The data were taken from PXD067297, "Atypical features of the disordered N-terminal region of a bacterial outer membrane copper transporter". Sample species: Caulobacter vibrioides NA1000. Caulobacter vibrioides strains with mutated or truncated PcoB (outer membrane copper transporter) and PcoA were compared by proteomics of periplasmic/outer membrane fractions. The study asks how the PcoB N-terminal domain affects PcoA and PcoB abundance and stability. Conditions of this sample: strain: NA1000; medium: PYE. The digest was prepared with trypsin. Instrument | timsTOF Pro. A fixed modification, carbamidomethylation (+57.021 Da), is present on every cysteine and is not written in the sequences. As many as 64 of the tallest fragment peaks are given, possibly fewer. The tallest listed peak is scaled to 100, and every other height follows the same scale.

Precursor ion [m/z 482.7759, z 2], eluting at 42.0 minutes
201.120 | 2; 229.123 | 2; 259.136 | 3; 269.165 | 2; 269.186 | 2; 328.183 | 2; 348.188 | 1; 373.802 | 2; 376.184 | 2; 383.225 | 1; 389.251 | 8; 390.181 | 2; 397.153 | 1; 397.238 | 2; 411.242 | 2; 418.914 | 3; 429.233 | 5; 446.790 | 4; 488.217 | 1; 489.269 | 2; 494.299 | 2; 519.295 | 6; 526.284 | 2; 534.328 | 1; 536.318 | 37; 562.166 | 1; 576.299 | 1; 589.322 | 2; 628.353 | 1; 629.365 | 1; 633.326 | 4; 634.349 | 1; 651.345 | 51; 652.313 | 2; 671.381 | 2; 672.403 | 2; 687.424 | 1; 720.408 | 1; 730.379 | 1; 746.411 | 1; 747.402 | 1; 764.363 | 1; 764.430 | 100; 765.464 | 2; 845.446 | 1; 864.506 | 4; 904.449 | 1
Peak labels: {"y3": 389.251, "y4": 536.318, "y5": 651.345, "y6": 764.430, "b2": 201.120, "b4": 429.233, "b5": 576.299, "y2-NH3": 259.136, "y4-NH3": 519.295, "y5-H2O": 633.326, "y6-H2O": 746.411, "y6-NH3": 747.402, "b6-H2O": 671.381, "internal LDF": 376.184, "internal LDFI": 489.269}
Putative IDs:
1. TVLDFITR [99%]
Matched intensity: 80%
Backbone bonds with an ion: 4 of 7
Source protein: Undecaprenyl-diphosphatase (uppP, B8H6C3)
Position in protein: 234-241
Protein's organism: Caulobacter vibrioides